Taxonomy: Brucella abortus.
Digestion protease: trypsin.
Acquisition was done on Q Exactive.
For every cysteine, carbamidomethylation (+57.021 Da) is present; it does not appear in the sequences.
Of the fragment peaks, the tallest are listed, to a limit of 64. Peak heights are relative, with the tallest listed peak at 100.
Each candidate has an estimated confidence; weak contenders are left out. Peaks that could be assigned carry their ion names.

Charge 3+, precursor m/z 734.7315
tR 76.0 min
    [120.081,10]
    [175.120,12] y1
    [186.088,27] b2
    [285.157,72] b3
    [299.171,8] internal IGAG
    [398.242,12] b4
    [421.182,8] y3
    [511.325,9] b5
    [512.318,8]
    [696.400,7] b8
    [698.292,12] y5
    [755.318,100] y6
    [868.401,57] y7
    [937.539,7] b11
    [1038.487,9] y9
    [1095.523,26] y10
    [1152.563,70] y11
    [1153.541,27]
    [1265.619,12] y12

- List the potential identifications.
  NAVLIGAGIGALGGGLIGNYMDR - 0.99

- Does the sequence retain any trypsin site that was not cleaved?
  No missed cleavages.

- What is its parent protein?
  OmpA family protein (BruAb1_1209, Q57CT7), residues 59 to 81.

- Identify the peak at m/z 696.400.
  The peak at m/z 696.400 is assigned to b8, which represents the first 8 residues (NAVLIGAG), charge 1+.